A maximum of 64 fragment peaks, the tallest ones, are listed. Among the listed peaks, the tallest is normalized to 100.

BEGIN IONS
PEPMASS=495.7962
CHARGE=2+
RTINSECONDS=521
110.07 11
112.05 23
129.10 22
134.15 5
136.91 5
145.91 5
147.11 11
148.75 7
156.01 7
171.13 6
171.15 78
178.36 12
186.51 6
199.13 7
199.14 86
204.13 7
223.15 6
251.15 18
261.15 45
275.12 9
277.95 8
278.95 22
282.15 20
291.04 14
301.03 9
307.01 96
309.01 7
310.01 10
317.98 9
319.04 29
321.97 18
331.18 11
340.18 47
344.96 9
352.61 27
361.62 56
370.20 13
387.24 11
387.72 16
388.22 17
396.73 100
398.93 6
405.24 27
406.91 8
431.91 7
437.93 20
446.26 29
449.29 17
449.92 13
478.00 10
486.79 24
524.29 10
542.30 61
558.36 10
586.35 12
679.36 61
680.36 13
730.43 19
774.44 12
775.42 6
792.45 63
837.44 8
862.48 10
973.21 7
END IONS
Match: not identified
Precursor neutral mass: 989.578 Da

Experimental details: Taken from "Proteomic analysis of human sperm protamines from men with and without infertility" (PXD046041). Material from Homo sapiens was analysed. Sample details: material: sperm; extract: acid-extracted protamines, gel bands of protamine 1 and 2. Peptides were generated by digestion with trypsin. Acquired on Orbitrap Fusion Lumos.